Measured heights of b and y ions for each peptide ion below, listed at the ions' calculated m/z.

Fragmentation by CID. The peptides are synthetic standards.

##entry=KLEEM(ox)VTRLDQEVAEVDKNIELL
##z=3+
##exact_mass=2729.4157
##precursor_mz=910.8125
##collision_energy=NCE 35
| m/z (Th) | Relative | annotation |
| ----- | ----- | ----- |
| 324.157 | 55 | b5++ |
| 365.229 | 43 | y6++ |
| 371.229 | 185 | b3 |
| 374.229 | 191 | y3 |
| 424.215 | 130 | b7++ |
| 472.277 | 207 | y8++ |
| 487.313 | 225 | y4 |
| 500.271 | 225 | b4 |
| 502.266 | 400 | b8++ |
| 558.808 | 155 | b9++ |
| 572.316 | 106 | y10++ |
| 601.356 | 495 | y5 |
| 616.321 | 2520 | b10++ |
| 647.307 | 174 | b5 |
| 680.350 | 746 | b11++ |
| 686.372 | 175 | y12++ |
| 729.451 | 830 | y6 |
| 744.872 | 2396 | b12++ |
| 750.401 | 409 | y13++ |
| 794.406 | 6864 | b13++ |
| 829.925 | 9999 | b14++ |
| 844.477 | 1690 | y7 |
| 847.423 | 754 | b7 |
| 864.457 | 326 | y15++ |
| 894.446 | 5428 | b15++ |
| 942.507 | 378 | y16++ |
| 943.546 | 3414 | y8 |
| 943.980 | 3414 | b16++ |
| 993.031 | 436 | y17++ |
| 1001.494 | 4138 | b17++ |
| 1003.524 | 269 | b8 |
| 1042.565 | 416 | y18++ |
| 1065.541 | 1279 | b18++ |
| 1072.589 | 956 | y9 |
| 1116.608 | 671 | b9 |
| 1122.562 | 1429 | b19++ |
| 1143.626 | 1460 | y10 |
| 1179.104 | 5701 | b20++ |
| 1231.635 | 475 | b10 |
| 1242.694 | 587 | y11 |
| 1245.126 | 8973 | y21++ |
| 1300.168 | 2083 | b22++ |
| 1301.668 | 2083 | y22++ |
| 1359.694 | 97 | b11 |
| 1371.737 | 107 | y12 |
| 1488.736 | 128 | b12 |
| 1499.795 | 193 | y13 |
| 1587.805 | 101 | b13 |
| 1614.822 | 30 | y14 |
| 1658.842 | 18 | b14 |
| 1727.906 | 16 | y15 |
| 1787.884 | 51 | b15 |
| 1886.953 | 10 | b16 |
$$$$

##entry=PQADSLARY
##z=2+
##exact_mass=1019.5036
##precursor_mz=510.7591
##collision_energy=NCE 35
| m/z (Th) | Relative | annotation |
| ----- | ----- | ----- |
| 182.081 | 92 | y1 |
| 226.119 | 3593 | b2 |
| 297.156 | 1197 | b3 |
| 338.182 | 506 | y2 |
| 362.685 | 44 | y6++ |
| 398.203 | 21 | y7++ |
| 409.219 | 1044 | y3 |
| 412.183 | 1964 | b4 |
| 420.222 | 2427 | b8++ |
| 462.233 | 363 | y8++ |
| 499.215 | 155 | b5 |
| 522.303 | 594 | y4 |
| 609.336 | 2766 | y5 |
| 612.299 | 162 | b6 |
| 683.336 | 120 | b7 |
| 724.362 | 2602 | y6 |
| 795.400 | 9999 | y7 |
| 839.437 | 56 | b8 |
| 923.458 | 1343 | y8 |
$$$$

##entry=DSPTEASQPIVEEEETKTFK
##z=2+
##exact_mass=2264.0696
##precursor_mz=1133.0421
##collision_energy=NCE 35
| m/z (Th) | Relative | annotation |
| ----- | ----- | ----- |
| 395.229 | 293 | y3 |
| 401.167 | 48 | b4 |
| 523.324 | 173 | y4 |
| 530.209 | 204 | b5 |
| 601.246 | 583 | b6 |
| 620.309 | 23 | y10++ |
| 624.372 | 488 | y5 |
| 688.278 | 331 | b7 |
| 725.377 | 393 | y12++ |
| 753.414 | 390 | y6 |
| 789.406 | 65 | y13++ |
| 816.337 | 767 | b8 |
| 832.923 | 245 | y14++ |
| 868.441 | 1121 | y15++ |
| 882.457 | 630 | y7 |
| 913.390 | 77 | b9 |
| 932.962 | 494 | y16++ |
| 935.931 | 26 | b17++ |
| 983.486 | 163 | y17++ |
| 986.455 | 30 | b18++ |
| 1011.499 | 1582 | y8 |
| 1026.474 | 250 | b10 |
| 1032.013 | 3942 | y18++ |
| 1059.989 | 52 | b19++ |
| 1075.529 | 6650 | y19++ |
| 1125.542 | 11 | b11 |
| 1140.542 | 981 | y9 |
| 1239.610 | 1373 | y10 |
| 1254.585 | 154 | b12 |
| 1352.694 | 305 | y11 |
| 1383.627 | 102 | b13 |
| 1449.747 | 9999 | y12 |
| 1512.670 | 76 | b14 |
| 1577.806 | 696 | y13 |
| 1641.713 | 75 | b15 |
| 1664.838 | 1400 | y14 |
| 1735.875 | 695 | y15 |
| 1742.760 | 58 | b16 |
| 1864.917 | 90 | y16 |
| 1870.855 | 58 | b17 |
| 1965.965 | 57 | y17 |
| 1971.903 | 89 | b18 |
$$$$

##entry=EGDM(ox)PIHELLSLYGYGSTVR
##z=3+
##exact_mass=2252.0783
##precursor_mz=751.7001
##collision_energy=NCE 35
| m/z (Th) | Relative | annotation |
| ----- | ----- | ----- |
| 260.148 | 59 | y5++ |
| 274.187 | 372 | y2 |
| 302.098 | 84 | b3 |
| 370.190 | 99 | y7++ |
| 375.235 | 1173 | y3 |
| 449.134 | 239 | b4 |
| 451.722 | 1095 | y8++ |
| 462.267 | 2920 | y4 |
| 463.190 | 1139 | b8++ |
| 508.264 | 1174 | y9++ |
| 519.289 | 6542 | y5 |
| 519.732 | 6542 | b9++ |
| 546.186 | 160 | b5 |
| 551.780 | 368 | y10++ |
| 576.274 | 1473 | b10++ |
| 608.322 | 297 | y11++ |
| 619.790 | 2905 | b11++ |
| 659.271 | 1326 | b6 |
| 676.332 | 4978 | b12++ |
| 682.352 | 5112 | y6 |
| 729.385 | 606 | y13++ |
| 739.373 | 9843 | y7 |
| 757.863 | 793 | b13++ |
| 786.374 | 3840 | b14++ |
| 796.329 | 281 | b7 |
| 854.457 | 1208 | y15++ |
| 867.906 | 4370 | b15++ |
| 902.437 | 9999 | y8 |
| 925.372 | 302 | b8 |
| 939.933 | 2081 | b17++ |
| 976.501 | 344 | y17++ |
| 1015.521 | 892 | y9 |
| 1038.456 | 453 | b9 |
| 1039.991 | 565 | b19++ |
| 1062.525 | 58 | y19++ |
| 1102.553 | 1182 | y10 |
| 1151.540 | 617 | b10 |
| 1215.637 | 162 | y11 |
| 1238.572 | 276 | b11 |
| 1328.721 | 65 | y12 |
| 1351.656 | 371 | b12 |
| 1457.763 | 4 | y13 |
| 1514.720 | 15 | b13 |
| 1571.741 | 9 | b14 |
| 1594.822 | 10 | y14 |
$$$$

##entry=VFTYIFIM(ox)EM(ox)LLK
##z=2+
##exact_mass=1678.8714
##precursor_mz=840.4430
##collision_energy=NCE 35
| m/z (Th) | Relative | annotation |
| ----- | ----- | ----- |
| 247.144 | 152 | b2 |
| 260.197 | 367 | y2 |
| 348.192 | 608 | b3 |
| 373.281 | 929 | y3 |
| 455.243 | 40 | y7++ |
| 511.255 | 635 | b4 |
| 520.316 | 1296 | y4 |
| 528.777 | 63 | y8++ |
| 585.319 | 420 | y9++ |
| 624.339 | 2176 | b5 |
| 649.359 | 1687 | y5 |
| 666.851 | 347 | y10++ |
| 717.375 | 4892 | y11++ |
| 771.408 | 1556 | b6 |
| 790.909 | 483 | y12++ |
| 796.394 | 3823 | y6 |
| 884.492 | 1059 | b7 |
| 909.478 | 3684 | y7 |
| 1031.527 | 669 | b8 |
| 1056.547 | 9999 | y8 |
| 1160.570 | 743 | b9 |
| 1169.631 | 3069 | y9 |
| 1307.605 | 823 | b10 |
| 1332.694 | 939 | y10 |
| 1420.689 | 1189 | b11 |
| 1433.742 | 1110 | y11 |
| 1533.773 | 2318 | b12 |
| 1580.810 | 7 | y12 |
$$$$

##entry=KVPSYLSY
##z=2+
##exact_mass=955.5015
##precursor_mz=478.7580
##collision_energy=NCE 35
| m/z (Th) | Relative | annotation |
| ----- | ----- | ----- |
| 182.081 | 3510 | y1 |
| 228.171 | 3252 | b2 |
| 269.113 | 4860 | y2 |
| 288.163 | 2 | b5++ |
| 325.223 | 351 | b3 |
| 344.705 | 214 | b6++ |
| 382.197 | 1468 | y3 |
| 388.221 | 1164 | b7++ |
| 412.255 | 453 | b4 |
| 545.261 | 451 | y4 |
| 575.319 | 2165 | b5 |
| 632.293 | 748 | y5 |
| 688.403 | 6982 | b6 |
| 729.345 | 9999 | y6 |
| 775.435 | 7607 | b7 |
| 828.414 | 40 | y7 |
$$$$

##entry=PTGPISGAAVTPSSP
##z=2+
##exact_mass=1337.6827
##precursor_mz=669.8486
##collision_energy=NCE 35
| m/z (Th) | Relative | annotation |
| ----- | ----- | ----- |
| 199.108 | 5 | b2 |
| 203.103 | 43 | y2 |
| 256.129 | 4 | b3 |
| 290.135 | 43 | y3 |
| 353.182 | 21 | b4 |
| 387.187 | 1061 | y4 |
| 466.266 | 286 | b5 |
| 488.235 | 7328 | y5 |
| 553.298 | 108 | b6 |
| 587.304 | 333 | y6 |
| 610.320 | 113 | b7 |
| 658.341 | 748 | y7 |
| 681.357 | 588 | b8 |
| 729.378 | 23 | y8 |
| 752.394 | 421 | b9 |
| 786.399 | 101 | y9 |
| 851.462 | 9999 | b10 |
| 873.431 | 314 | y10 |
| 952.510 | 1797 | b11 |
| 986.515 | 6 | y11 |
| 1049.563 | 16 | b12 |
| 1083.568 | 8 | y12 |
| 1136.595 | 157 | b13 |
| 1140.589 | 8 | y13 |
| 1223.627 | 742 | b14 |
| 1241.637 | 5 | y14 |
$$$$